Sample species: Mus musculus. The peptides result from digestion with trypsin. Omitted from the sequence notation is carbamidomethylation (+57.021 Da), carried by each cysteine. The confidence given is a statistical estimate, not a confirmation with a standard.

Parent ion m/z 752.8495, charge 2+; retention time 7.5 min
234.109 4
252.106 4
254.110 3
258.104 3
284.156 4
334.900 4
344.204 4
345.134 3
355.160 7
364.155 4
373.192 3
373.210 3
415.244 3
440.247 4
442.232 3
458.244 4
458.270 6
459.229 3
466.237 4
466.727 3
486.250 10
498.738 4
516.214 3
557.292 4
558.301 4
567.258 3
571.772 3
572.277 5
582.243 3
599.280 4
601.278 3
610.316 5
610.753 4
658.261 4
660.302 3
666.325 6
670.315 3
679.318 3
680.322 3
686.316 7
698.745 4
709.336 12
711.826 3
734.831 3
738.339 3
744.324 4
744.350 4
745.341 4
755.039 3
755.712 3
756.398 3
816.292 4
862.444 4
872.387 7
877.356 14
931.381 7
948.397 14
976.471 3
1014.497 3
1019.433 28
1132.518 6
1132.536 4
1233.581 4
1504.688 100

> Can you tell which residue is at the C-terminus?
Glutamate, E.

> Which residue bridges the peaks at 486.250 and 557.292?
That is a gap of 71.042, so it matches alanine (A) (residue mass 71.037).

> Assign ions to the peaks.
1504.688 = prec; 1019.433 = y9; 948.397 = y8; 877.356 = y7; 709.336 = y13++; 486.250 = b5; 931.381 = y8-NH3; 355.160 = b4-H2O; 610.316 = b7-H2O; 572.277 = b11++ isotope; 1132.536 = y10; 599.280 = y5; 744.324 = prec-NH3++; 1233.581 = y11; 557.292 = b6; 571.772 = b11++; 254.110 = b3-H2O; 670.315 = b13-H2O++; 345.134 = y3-H2O; 582.243 = y5-NH3; 679.318 = b13++

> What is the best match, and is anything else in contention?
SPSTIAAYDVHNTE, very high

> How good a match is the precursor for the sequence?
From the calculated m/z, 752.8494, an error of +0.2 ppm follows.